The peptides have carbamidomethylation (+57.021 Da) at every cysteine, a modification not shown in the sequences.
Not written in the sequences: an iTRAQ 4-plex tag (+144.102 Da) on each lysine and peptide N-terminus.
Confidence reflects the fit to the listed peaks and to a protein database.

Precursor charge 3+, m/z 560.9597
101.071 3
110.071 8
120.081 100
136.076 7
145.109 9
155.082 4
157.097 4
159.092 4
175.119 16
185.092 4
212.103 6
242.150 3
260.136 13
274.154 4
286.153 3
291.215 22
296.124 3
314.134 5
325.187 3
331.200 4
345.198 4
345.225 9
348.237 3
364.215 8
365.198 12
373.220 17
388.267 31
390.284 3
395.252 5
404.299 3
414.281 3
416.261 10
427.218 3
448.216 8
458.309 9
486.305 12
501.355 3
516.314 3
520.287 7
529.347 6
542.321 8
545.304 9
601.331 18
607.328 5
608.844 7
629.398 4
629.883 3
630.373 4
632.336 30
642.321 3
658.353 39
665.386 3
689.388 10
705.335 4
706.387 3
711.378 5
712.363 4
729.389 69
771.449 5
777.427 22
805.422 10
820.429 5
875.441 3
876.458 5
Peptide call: DILDGFFPSELQR
Estimated probability: 99%
PTMs: only the fixed ones; Calculated monoisotopic mass: 1679.8641 Da; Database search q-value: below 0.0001; Protein match: UBX domain-containing protein 11 (Ubxn11, Q9D572); Protein positions: 260-272; Precursor neutral mass: 1679.857 Da; Order not fixed by the main ion series: L11-Q12
Assignments: immonium Q (101.071), immonium F (120.081), tag ion (145.109), int(PS-CO) (157.097), y1 (175.119), int(PS) (185.092), int(LQ) (242.150), b1 (260.136), y2-NH3 (286.153), int(PSE-H2O) (296.124), int(PSE) (314.134), a2 (345.225), y6++ (365.198), b2 (373.220), y3 (416.261), int(PSEL) (427.218), a3 (458.309), b3 (486.305), y4 (545.304), b4 (601.331), y5 (632.336), b5 (658.353), y12++ (711.378), y6-NH3 (712.363), y6 (729.389), a6 (777.427), b6 (805.422), y7 (876.458)

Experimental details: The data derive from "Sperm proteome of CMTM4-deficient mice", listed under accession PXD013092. Organism of origin: Mus musculus. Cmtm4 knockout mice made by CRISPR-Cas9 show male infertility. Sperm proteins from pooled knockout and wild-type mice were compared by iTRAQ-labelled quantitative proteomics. The sample: material: sperm; itraq mix: Cmtm4 knockout and wild type. Peptides were generated by digestion with trypsin. Instrument | Q Exactive.